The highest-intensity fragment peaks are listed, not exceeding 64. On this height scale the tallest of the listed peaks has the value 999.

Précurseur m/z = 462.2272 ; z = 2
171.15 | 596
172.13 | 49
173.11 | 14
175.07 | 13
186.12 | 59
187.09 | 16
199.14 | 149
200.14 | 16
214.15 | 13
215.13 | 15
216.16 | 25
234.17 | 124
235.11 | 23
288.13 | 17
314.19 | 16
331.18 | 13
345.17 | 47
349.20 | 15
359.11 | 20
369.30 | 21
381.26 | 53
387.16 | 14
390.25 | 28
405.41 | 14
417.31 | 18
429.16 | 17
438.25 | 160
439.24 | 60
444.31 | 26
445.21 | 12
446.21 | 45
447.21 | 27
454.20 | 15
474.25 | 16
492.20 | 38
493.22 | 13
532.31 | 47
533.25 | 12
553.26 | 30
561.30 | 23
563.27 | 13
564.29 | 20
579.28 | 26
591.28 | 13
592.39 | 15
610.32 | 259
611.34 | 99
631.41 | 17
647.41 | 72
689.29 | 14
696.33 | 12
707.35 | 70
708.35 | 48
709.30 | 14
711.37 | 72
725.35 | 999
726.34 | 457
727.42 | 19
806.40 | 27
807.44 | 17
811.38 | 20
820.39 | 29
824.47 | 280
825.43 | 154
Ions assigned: 234.17 is y_2, 381.26 is y_3, 438.25 is y_4, 553.26 is y_5, 610.32 is y_6, 725.35 is y_7, 824.47 is y_8, 199.14 is b_2, 216.16 is y_2-H2O, 707.35 is y_7-H2O, 806.40 is y_8-H2O, 171.15 is a_2, 439.24 is y_4 iso1, 611.34 is y_6 iso1, 726.34 is y_7 iso1, 807.44 is y_8-H2O iso1, 825.43 is y_8 iso1
Ranking:
1. VVDGDGFSK (prob. 99%)
Mods: none
Formula: C40H62N10O15
Calculated mass: 922.4396 Da
Share of listed intensity explained: 76%
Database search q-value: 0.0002
Measured neutral mass: 922.440 Da
Order not shown by the fragments: S8-K9

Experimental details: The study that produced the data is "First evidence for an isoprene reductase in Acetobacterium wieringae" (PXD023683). Recorded for this sample: organism: enrichment culture (Acetobacterium wieringae and Comamonas sp.); material: cells; medium: H2/bicarbonate minimal medium; treatment: isoprene; time: 10 days. The proteins underwent trypsin digestion. Acquired on Orbitrap Fusion Lumos with HCD. Fragment tolerance: 0.5 m/z.